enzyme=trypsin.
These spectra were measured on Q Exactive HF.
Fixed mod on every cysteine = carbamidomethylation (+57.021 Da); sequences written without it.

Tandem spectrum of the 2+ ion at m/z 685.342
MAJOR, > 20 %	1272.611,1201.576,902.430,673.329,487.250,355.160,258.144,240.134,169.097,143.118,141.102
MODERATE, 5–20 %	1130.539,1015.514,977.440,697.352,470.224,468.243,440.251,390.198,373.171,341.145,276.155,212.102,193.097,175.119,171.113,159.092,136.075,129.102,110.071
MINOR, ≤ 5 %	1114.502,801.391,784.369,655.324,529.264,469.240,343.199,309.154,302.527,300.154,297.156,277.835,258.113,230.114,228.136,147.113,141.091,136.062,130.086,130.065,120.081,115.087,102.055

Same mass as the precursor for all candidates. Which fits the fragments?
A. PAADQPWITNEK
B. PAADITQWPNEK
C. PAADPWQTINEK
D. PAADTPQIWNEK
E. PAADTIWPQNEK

PAADITQWPNEK, candidate B. A count of matched b and y ions gives 10 for A, 16 for B, 10 for C, 10 for D and 11 for E.

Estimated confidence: 0.99
Interpreted peaks:
* 102.055 = immonium E
* 129.102 = y1-H2O
* 130.086 = y1-NH3
* 141.102 = a2
* 147.113 = y1
* 159.092 = immonium W
* 169.097 = b2
* 212.102 = int. PN
* 230.114 = int. TQ
* 240.134 = b3
* 258.144 = y2-H2O
* 276.155 = y2
* 300.154 = int. ADI
* 341.145 = int. PNE
* 343.199 = int. ITQ
* 355.160 = b4
* 373.171 = y3-NH3
* 390.198 = y3
* 440.251 = a5
* 468.243 = b5
* 469.240 = y4-H2O
* 470.224 = y4-NH3
* 487.250 = y4
* 655.324 = y5-H2O
* 673.329 = y5
* 697.352 = b7
* 784.369 = y6-NH3
* 801.391 = y6
* 902.430 = y7
* 1015.514 = y8
* 1130.539 = y9
* 1201.576 = y10
* 1272.611 = y11